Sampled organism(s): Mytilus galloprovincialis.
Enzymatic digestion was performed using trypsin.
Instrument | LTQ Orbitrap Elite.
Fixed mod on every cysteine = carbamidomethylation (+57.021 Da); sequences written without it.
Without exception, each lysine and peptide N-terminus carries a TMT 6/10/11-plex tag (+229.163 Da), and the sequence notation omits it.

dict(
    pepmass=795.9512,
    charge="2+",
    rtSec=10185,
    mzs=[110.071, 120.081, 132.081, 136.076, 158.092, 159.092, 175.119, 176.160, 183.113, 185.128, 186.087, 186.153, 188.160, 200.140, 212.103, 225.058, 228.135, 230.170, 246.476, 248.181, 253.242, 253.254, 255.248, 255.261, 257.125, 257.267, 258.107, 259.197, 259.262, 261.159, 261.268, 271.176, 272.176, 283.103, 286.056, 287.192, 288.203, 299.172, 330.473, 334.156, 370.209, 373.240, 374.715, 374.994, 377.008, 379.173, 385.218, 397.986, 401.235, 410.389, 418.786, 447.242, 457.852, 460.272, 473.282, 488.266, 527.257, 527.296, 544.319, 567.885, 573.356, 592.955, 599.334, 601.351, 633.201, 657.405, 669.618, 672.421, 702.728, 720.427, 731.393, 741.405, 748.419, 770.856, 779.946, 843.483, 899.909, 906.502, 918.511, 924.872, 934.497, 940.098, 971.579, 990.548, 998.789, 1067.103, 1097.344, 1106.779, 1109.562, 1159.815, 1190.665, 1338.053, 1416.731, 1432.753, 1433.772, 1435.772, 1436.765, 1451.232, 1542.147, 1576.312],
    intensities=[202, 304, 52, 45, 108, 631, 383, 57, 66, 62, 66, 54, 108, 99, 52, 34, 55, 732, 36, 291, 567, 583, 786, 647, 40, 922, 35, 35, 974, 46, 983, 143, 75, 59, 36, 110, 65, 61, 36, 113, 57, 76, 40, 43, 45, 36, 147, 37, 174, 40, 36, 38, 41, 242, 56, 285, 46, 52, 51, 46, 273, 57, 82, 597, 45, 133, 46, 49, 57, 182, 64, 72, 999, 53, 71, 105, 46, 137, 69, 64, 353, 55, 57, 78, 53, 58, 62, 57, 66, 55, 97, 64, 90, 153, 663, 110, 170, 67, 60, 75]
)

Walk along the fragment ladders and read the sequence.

A precursor at m/z 795.9512 with charge 2+ means a neutral mass of 1589.888 Da.

y ladder, starting at 19.018 for water plus a proton, read from the C-terminus:
y1 175.119: +156.101 = R
y2 288.203: +113.084 = L/I
y4 473.282: +185.079 = a gap (could be A + N, or G + Q, in either order)
y5 544.319: +71.037 = A
y6 657.405: +113.086 = L/I
y7 843.483: +186.078 = W
y8 990.548: +147.065 = F
y10 1190.665: +200.117 = a gap (could be L/I + S, or T + V, in either order)
Gap from the last y ion to MH+: 400.23 = a gap (could be G + N, after taking off the terminal +229.16, in either order)

b ladder, read from the N-terminal end, beginning with a proton (1.007):
b1 287.192: +286.185 = G with the terminal +229.16
b2 401.235: +114.043 = N
b3 488.266: +87.031 = S
b4 601.351: +113.085 = L/I
b5 748.419: +147.068 = F
b6 934.497: +186.078 = W

Combined: GNSLFWLA<185.079>LR. These steps give only the mass of each gap. Any L could be I.

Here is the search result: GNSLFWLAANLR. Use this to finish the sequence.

AN accounts for the 185.079 gap (calc. 185.080).
The peptide's calculated mass is 1589.888 Da.

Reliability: very high
Peak labels:
  175.12 y1+
  288.20 y2+
  473.28 y4+
  544.32 y5+
  657.41 y6+
  843.48 y7+
  990.55 y8+
  1190.67 y10+
  287.19 b1+
  401.24 b2+
  488.27 b3+
  601.35 b4+
  748.42 b5+
  934.50 b6+
  158.09 y1-NH3+
  271.18 y2-NH3+
  385.22 y3-NH3+
  527.30 y5-NH3+
  731.39 b5-NH3+
  259.20 a1+
  373.24 a2+
  460.27 a3+
  573.36 a4+
  720.43 a5+
  906.50 a6+
  257.13 internal-AAN
  299.17 internal-ANL
  370.21 internal-LAAN
  447.24 internal-LFW
  120.08 immonium F
  159.09 immonium W
  230.17 whole tag